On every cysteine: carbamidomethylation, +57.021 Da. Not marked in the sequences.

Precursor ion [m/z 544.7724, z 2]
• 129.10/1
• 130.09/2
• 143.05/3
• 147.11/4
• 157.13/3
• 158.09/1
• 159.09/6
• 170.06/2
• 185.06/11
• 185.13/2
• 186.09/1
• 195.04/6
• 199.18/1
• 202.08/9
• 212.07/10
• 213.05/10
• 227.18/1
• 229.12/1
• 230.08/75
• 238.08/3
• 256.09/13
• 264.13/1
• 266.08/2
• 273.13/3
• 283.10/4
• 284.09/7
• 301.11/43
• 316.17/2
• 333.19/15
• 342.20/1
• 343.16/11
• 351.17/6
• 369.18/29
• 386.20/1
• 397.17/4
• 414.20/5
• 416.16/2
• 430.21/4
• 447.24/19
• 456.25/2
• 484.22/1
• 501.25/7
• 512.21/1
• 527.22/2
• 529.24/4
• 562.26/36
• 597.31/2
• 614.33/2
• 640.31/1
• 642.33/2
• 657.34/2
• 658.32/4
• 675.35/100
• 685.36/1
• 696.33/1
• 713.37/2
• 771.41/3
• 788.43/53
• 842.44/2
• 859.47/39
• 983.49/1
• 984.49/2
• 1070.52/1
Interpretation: DNALLDNWK, probability 0.99
Mods: none
Calculated mass: 1087.5298 Da
Precursor mass error: +0.4 ppm
Bonds covered: 7 of 8
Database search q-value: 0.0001
Protein: Fumarylacetoacetase (LOC113499314, A0A7E5W5P6)
Position in protein: 146-154
Order not fixed by the main ion series: D1-N2
Interpreted peaks: 129.10 is y1-H2O; 130.09 is y1-NH3; 147.11 is y1; 157.13 is AL-CO internal; 158.09 is NA-CO internal; 159.09 is immonium W; 185.13 is AL internal; 186.09 is NA internal; 199.18 is LL-CO internal; 202.08 is a2; 212.07 is b2-H2O; 213.05 is b2-NH3; 227.18 is LL internal; 229.12 is LD internal; 230.08 is b2; 283.10 is b3-H2O; 284.09 is b3-NH3; 301.11 is b3; 316.17 is y2-NH3; 333.19 is y2; 342.20 is LLD internal; 343.16 is LDN internal; 386.20 is y6-NH3++; 397.17 is b4-NH3; 414.20 is b4; 416.16 is DNW internal; 430.21 is y3-NH3; 447.24 is y3; 456.25 is LLDN internal; 529.24 is LDNW internal; 562.26 is y4; 657.34 is y5-H2O; 658.32 is y5-NH3; 675.35 is y5; 771.41 is y6-NH3; 788.43 is y6; 842.44 is y7-NH3; 859.47 is y7

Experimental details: The study's record names Spodoptera frugiperda and Trichoplusia ni. Sample conditions: strain: High Five; material: cells; extract: tryptic peptides, high pH reversed-phase prefractionated; method: MaxQuant Andromeda peak list, HCD FTMS. Peptides were generated by digestion with trypsin. Fragment peaks have been charge-reduced to 1+ wherever their charge could be determined.